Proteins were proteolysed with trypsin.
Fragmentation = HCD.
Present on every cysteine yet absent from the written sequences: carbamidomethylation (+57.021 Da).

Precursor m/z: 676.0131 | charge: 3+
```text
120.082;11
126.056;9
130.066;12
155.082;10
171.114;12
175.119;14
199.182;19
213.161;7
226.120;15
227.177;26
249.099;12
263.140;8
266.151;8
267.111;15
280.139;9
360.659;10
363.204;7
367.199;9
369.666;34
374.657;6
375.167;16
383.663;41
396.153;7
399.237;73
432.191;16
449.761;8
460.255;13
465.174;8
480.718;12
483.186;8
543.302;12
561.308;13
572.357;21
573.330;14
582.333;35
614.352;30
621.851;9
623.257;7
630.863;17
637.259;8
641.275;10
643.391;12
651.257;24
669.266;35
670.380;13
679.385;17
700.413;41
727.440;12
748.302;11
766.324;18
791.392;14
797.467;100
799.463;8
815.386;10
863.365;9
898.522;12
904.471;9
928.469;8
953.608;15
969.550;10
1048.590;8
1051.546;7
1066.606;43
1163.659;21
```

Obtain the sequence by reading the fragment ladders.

A precursor at m/z 676.0131 with charge 3+ means a neutral mass of 2025.017 Da.

y fragments, read from the C-terminus, starting with one water and one proton (19.018):
y1 175.119: +156.101 = R
y(n) 572.357: +397.238 = a gap, not read here
y(n) 643.391: +71.034 = A
y(n) 700.413: +57.022 = G
y(n) 797.467: +97.054 = P
y(n) 898.522: +101.055 = T
y(n) 969.550: +71.028 = A
y(n) 1066.606: +97.056 = P
y(n) 1163.659: +97.053 = P
Going from the last y ion to the whole peptide (MH+): 862.37 = a gap, not read here

We read the b series from the N-terminus, starting from a proton (1.007):
b2 267.111: +266.104 = a gap consistent with E + H
b3 396.153: +129.042 = E
b4 483.186: +87.033 = S
b5 669.266: +186.080 = W
b6 766.324: +97.058 = P
b7 863.365: +97.041 = P

Partial sequence: [266.104]ESWPPPPATPGA[397.238]R.

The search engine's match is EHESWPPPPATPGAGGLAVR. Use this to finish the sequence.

EH accounts for the 266.104 gap (calc. 266.102).
GGLAV accounts for the 397.238 gap (calc. 397.233).
Its calculated mass is 2025.007 Da, and the precursor gives 2025.017.

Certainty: 0.99
Peak identities:
  175.12 y1
  572.36 y6
  643.39 y7
  700.41 y8
  797.47 y9
  399.24 y9^2
  898.52 y10
  449.76 y10^2
  969.55 y11
  1066.61 y12
  1163.66 y13
  582.33 y13^2
  630.86 y14^2
  679.39 y15^2
  267.11 b2
  396.15 b3
  483.19 b4
  669.27 b5
  766.32 b6
  383.66 b6^2
  863.37 b7
  432.19 b7^2
  480.72 b8^2
  1048.59 y12-H2O
  573.33 y13-H2O^2
  621.85 y14-H2O^2
  670.38 y15-H2O^2
  249.10 b2-H2O
  465.17 b4-H2O
  651.26 b5-H2O
  748.30 b6-H2O
  374.66 b6-H2O^2
  641.28 a5
  155.08 internal PG
  171.11 internal GL
  226.12 internal PGA
  266.15 internal PPA
  363.20 internal PPPA
  367.20 internal PPAT
  460.26 internal PPPPA
  561.31 internal PPPPAT